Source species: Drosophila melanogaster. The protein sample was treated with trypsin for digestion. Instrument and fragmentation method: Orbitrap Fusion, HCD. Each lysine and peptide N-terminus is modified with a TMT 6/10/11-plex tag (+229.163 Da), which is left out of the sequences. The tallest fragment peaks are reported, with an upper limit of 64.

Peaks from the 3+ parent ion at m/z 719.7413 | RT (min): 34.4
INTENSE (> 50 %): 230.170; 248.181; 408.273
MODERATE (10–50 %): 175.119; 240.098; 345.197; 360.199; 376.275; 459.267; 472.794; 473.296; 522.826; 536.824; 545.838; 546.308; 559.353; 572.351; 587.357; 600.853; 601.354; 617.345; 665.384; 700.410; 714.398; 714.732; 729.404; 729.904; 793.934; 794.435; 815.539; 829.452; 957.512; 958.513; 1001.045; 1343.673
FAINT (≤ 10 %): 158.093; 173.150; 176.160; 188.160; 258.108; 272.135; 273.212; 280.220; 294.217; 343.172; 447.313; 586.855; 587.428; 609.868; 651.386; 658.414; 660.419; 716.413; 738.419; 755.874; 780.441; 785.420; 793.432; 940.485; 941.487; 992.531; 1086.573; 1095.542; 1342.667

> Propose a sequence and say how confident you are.
KLDEQQQEQIVANR, very high, 99%

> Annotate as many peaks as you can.
175.12	y(1)
360.20	y(3)
459.27	y(4)
572.35	y(5)
700.41	y(6)
829.45	y(7)
957.51	y(8)
1342.67	y(11)
587.43	b(1)
294.22	b(1)^2+
815.54	b(3)
408.27	b(3)^2+
472.79	b(4)^2+
536.82	b(5)^2+
600.85	b(6)^2+
729.40	b(8)^2+
793.43	b(9)^2+
158.09	y(1)-17
272.14	y(2)-17
343.17	y(3)-17
940.49	y(8)-17
230.17	intact tag
601.35	b(6)^2+ isotope
729.90	b(8)^2+ isotope
793.93	b(9)^2+ isotope
794.44	b(9)^2+ 2nd isotope
958.51	y(8) isotope